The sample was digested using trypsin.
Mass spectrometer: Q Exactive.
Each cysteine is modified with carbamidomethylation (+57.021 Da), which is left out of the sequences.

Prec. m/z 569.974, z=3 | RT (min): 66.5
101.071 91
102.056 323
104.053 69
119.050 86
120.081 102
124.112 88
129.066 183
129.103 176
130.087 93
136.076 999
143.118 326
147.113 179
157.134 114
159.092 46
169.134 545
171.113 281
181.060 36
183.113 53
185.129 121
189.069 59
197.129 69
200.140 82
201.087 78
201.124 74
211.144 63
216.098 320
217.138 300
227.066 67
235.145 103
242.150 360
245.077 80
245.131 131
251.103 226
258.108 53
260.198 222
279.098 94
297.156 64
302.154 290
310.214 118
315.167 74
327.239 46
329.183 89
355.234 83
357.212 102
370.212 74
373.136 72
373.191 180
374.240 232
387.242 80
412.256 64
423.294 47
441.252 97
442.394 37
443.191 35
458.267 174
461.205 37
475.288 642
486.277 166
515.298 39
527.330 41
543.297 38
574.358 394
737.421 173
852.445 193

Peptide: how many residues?
Residue count: 16.

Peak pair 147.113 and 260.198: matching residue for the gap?
That is a gap of 113.085, so it matches leucine or isoleucine (L/I) (residue mass 113.084).

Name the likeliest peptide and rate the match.
LMGIALGAEDYVTNLK
ID confidence: 0.99

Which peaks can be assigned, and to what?
ion	m/z
y1	147.113
y2	260.198
y3	374.240
y4	475.288
y5	574.358
y6	737.421
y7	852.445
b2	245.131
b3	302.154
b5	486.277
y1-H2O	129.103
y1-NH3	130.087
y3-NH3	357.212
y4-NH3	458.267
a2	217.138
internal GA-CO	101.071
internal GA	129.066
internal GI-CO	143.118
internal IA-CO	157.134
internal GI	171.113
internal VT-H2O	183.113
internal IA	185.129
internal MG	189.069
internal AE	201.087
internal VT	201.124
internal TN	216.098
internal ED-H2O	227.066
internal GIA	242.150
internal ED	245.077
internal DY-CO	251.103
internal GAE	258.108
internal DY	279.098
internal VTN-H2O	297.156
internal VTN	315.167
internal TNL	329.183
internal GIAL	355.234
internal GAED	373.136
internal MGIA	373.191
immonium E	102.056
immonium M	104.053
immonium Y	136.076

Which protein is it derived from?
Citrate lyase subunit beta (citE, A0A0B7GXI8, Treponema phagedenis), residues 150 to 165.

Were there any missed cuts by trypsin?
No missed cleavages.